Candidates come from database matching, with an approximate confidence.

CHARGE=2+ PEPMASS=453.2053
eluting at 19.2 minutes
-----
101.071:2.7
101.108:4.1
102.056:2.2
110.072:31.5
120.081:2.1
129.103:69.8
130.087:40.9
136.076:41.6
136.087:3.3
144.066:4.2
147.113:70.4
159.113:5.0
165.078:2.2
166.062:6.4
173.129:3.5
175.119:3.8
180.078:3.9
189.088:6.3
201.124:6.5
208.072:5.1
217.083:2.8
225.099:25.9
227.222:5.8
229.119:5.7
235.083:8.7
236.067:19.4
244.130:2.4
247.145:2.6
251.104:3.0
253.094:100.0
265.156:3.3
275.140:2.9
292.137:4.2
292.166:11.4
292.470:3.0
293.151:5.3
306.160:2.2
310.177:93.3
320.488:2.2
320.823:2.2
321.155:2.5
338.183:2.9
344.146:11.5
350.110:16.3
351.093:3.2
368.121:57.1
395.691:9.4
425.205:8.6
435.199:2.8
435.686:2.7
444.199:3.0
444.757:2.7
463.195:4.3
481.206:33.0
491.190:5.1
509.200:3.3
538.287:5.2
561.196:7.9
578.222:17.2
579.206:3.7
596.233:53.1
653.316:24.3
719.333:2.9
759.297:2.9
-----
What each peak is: 147.113 (y1 +K) | 310.177 (y2 +Y) | 425.205 (y3 +D) | 481.206 (b4) | 596.233 (b5 +D) | 759.297 (b6 +Y) | 129.103 (y1-H2O) | 130.087 (y1-NH3) | 292.166 (y2-H2O) | 293.151 (y2-NH3) | 463.195 (b4-H2O) | 578.222 (b5-H2O) | 102.056 (a1) | 338.183 (a3) | 444.199 (parent-H2O(2+)) | 101.108 (imm. K) | 110.072 (imm. H) | 136.076 (imm. Y)
Suggested sequence: EHVDDYK [70%]
Precursor neutral mass: 904.396 Da

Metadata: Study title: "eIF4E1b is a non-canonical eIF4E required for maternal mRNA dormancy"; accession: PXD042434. This sample is of Danio rerio origin. Proteins were proteolysed with trypsin. Ions fragmented via HCD.